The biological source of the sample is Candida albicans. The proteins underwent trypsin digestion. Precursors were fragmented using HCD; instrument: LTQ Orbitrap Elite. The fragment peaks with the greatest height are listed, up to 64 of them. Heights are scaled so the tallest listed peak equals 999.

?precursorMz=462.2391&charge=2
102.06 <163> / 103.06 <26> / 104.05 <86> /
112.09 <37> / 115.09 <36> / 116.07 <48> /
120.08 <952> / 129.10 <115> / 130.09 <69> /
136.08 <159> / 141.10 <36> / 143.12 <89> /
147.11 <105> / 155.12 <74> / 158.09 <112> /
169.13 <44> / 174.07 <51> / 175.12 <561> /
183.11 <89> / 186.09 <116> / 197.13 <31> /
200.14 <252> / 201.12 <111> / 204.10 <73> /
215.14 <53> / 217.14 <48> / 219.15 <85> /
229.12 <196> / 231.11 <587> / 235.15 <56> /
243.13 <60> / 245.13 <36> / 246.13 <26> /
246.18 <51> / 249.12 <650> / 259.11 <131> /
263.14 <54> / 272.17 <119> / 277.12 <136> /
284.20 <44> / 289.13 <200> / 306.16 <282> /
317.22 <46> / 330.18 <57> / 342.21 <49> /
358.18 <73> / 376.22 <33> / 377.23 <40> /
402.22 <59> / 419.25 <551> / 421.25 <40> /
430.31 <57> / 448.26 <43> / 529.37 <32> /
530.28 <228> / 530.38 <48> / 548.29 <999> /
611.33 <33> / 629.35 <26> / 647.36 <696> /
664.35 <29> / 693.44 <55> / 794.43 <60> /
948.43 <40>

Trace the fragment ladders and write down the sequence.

For precursor m/z 462.2391 and charge 2+: neutral mass 922.464 Da.

y ladder (C-terminus first), start = water + proton (19.018):
y1 175.12: +156.10 = R
y2 306.16: +131.04 = M
y3 419.25: +113.09 = L/I
y4 548.29: +129.04 = E
y5 647.36: +99.07 = V
y6 794.43: +147.07 = F
Last y ion to whole peptide (MH+): 129.04 = E

The match is EFVELMR (calculated mass 922.458 Da). The masses do not tell L from I, so that choice is not read from the ladders.

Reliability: 99%
Labelled peaks:
  548.29 y4
  120.08 imm. F
  647.36 y5
  249.12 a2
  175.12 y1
  419.25 y3
  306.16 y2
  530.28 y4-18
  289.13 y2-17
  229.12 internal-VE
  102.06 a1
  277.12 b2
  259.11 b2-18
  158.09 y1-17
  201.12 internal-VE-28
  104.05 imm. M
  358.18 b3-18
  243.13 internal-EL
  794.43 y6
  402.22 y3-17
  215.14 internal-EL-28
  342.21 internal-VEL
  217.14 internal-LM-28
  112.09 imm. R-17
  245.13 internal-LM
  629.35 y5-18